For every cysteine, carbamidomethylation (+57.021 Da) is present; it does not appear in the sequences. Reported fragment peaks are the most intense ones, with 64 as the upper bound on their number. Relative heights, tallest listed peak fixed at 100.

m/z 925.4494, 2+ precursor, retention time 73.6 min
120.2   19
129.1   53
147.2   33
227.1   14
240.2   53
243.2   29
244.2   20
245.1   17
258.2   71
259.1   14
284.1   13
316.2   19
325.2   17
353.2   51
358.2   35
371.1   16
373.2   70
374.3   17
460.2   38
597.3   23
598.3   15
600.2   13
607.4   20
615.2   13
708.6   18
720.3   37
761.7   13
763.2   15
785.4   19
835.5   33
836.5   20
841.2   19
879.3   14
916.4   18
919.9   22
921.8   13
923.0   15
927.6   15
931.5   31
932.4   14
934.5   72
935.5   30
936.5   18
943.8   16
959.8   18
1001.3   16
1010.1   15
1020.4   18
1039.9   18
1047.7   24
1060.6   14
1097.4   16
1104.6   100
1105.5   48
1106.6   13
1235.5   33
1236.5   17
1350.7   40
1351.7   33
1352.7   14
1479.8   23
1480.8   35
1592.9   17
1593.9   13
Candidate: EQLQ(+0.98)DMGLVDLFSPEK [98%]
Elemental formula: C81H128N18O29S | Calculated monoisotopic mass: 1848.8815 Da | Intensity explained: 62% | Backbone bonds with an ion: 13 of 15 | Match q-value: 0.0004 | Species: Homo sapiens | Order not fixed by the main ion series: E1-Q2, P14-E15
Labelled peaks:
147.2: y1
373.2: y3
460.2: y4
607.4: y5
720.3: y6
835.5: y7
934.5: y8
1047.7: y9
1104.6: y10
1235.5: y11
1350.7: y12
1479.8: y13
1592.9: y14
258.2: b2
371.1: b3
615.2: b5
129.1: y1-H2O
240.2: b2-H2O
353.2: b3-H2O
597.3: b5-H2O
785.4: b7-H2O
120.2: imm(F)
374.3: y3 M+1
836.5: y7 M+1
935.5: y8 M+1
1105.5: y10 M+1
1236.5: y11 M+1
1351.7: y12 M+1
1593.9: y14 M+1

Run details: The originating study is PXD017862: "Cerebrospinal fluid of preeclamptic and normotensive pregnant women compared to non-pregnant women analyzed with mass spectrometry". This one is from Homo sapiens. Proteins were digested with trypsin. Instrument: Orbitrap Fusion Lumos (fragmentation by HCD). Fragment masses are of low resolution, good to about 0.5 m/z.